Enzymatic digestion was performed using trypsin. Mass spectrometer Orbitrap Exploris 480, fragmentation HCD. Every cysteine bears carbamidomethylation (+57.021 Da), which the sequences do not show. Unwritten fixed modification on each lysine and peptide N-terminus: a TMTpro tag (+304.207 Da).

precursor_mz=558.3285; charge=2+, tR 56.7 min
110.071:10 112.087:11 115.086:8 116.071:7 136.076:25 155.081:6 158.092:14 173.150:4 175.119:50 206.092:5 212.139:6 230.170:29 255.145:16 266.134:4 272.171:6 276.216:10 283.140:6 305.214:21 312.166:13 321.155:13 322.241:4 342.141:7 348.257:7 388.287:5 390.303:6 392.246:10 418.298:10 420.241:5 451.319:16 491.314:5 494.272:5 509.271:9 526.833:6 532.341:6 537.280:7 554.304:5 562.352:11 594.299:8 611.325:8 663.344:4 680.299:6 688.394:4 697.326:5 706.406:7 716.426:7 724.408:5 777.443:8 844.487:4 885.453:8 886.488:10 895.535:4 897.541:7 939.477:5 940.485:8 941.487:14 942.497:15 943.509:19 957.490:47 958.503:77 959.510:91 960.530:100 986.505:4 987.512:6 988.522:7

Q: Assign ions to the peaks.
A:
ion	m/z
y1 +R	175.119
y2 +P	272.171
y6	554.304
y7 +G	611.325
y8 +L	724.408
b1 +S	392.246
b3 +LG	562.352
b5 +PG	716.426
b7 +AG	844.487
y1-NH3	158.092
y2-NH3	255.145
y3-NH3	312.166
y6-NH3	537.280
y7-NH3	594.299
imm. R-NH3	112.087
tag ion	305.214

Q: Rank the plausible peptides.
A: SLGPGAGPR, probability 99%

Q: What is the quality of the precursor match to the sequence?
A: The calculated value is m/z 558.3282, and the resulting error is +0.4 ppm.

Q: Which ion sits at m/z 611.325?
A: mz=611.325; ion=y7; description=the last 7 residues (GPGAGPR), charge 1+